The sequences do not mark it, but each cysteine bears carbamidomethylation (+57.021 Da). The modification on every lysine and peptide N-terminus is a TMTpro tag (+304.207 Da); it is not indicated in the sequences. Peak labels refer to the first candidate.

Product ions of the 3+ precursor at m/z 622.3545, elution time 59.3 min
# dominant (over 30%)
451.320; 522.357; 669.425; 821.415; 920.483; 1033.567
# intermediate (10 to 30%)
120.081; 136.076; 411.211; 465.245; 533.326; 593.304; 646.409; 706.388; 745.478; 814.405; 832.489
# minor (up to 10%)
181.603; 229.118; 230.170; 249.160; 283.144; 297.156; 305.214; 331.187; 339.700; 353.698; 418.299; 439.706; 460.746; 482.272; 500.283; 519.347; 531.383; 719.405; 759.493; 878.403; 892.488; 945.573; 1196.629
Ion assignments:
y1 +K 451.320
y2 +A 522.357
y3 +F 669.425
y4 +Y 832.489
y5 +L 945.573
b1 +C 465.245
b2 +Q 593.304
b3 +I 706.388
b4 +D 821.415
b5 +V 920.483
b6 +L 1033.567
b7 +Y 1196.629
a5 892.488
int. ID 229.118
imm(F) 120.081
imm(Y) 136.076
intact tag 305.214
First choice: CQIDVLYFAK (confidence 99%)
Elemental formula: C74[13C]14H139N15[15N]4O22S
Monoisotopic mass: 1864.0414 Da
Protein's organism: Mus musculus
Measured neutral mass: 1864.042 Da
Residues the ladder does not order: none

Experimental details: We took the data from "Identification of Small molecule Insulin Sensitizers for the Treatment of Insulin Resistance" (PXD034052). The sample was taken from Mus musculus. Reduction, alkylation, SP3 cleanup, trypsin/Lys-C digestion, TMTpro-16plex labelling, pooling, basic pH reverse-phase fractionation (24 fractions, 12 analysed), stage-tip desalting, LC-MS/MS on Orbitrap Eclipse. Protein cleavage by trypsin. Note that the data were acquired on Orbitrap Eclipse with HCD fragmentation.